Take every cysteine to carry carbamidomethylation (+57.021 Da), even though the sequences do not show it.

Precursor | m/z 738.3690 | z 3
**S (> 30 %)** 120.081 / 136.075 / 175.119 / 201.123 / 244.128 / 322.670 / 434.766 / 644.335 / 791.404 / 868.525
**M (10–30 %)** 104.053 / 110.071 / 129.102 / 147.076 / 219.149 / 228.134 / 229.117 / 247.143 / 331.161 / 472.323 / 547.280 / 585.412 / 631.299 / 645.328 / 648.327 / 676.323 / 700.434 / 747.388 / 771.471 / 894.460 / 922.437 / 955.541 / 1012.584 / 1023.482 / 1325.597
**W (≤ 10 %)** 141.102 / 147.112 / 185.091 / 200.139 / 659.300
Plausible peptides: {"DLYGNIVLSGGTTMFPGISDR": "90%"}
Chemical formula: C97H153N25O32S | Calculated monoisotopic mass: 2212.0834 Da | Precursor error: +0.8 ppm | Intensity explained: 54% | Source protein: Actin (AXG93_763s1210, A0A176WPQ5) | Location: 294-314 | Protein's organism: Marchantia polymorpha | Precursor neutral mass: 2212.085 Da
Fragment ions:
m/z 104.053: immonium M
m/z 120.081: immonium F
m/z 136.075: immonium Y
m/z 175.119: y1
m/z 200.139: NI-CO internal
m/z 201.123: a2
m/z 228.134: NI internal
m/z 229.117: b2
m/z 322.670: y6(2+)
m/z 547.280: y5
m/z 644.335: y6
m/z 648.327: a6
m/z 659.300: b6-NH3
m/z 676.323: b6
m/z 791.404: y7
m/z 922.437: y8
m/z 1023.482: y9
m/z 1325.597: y13

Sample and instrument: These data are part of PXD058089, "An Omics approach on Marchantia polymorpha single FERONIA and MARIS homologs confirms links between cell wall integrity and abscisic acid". Derived from Marchantia polymorpha. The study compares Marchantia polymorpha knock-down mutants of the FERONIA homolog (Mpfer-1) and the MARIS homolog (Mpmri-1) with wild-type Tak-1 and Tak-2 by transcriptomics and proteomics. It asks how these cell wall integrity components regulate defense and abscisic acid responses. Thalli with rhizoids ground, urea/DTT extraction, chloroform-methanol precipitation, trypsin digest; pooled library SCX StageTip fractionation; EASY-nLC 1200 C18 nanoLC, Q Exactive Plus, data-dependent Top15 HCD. Sample conditions: run type: fraction series; material: thallus with rhizoids; pooled conditions: Tak-1, Tak-2, Mpfer-1, Mpmri-1; extract: strong cation exchange fractionation; fraction: SCX fraction 8. The proteins had been digested by trypsin. Spectra from Q Exactive Plus, fragmentation method HCD.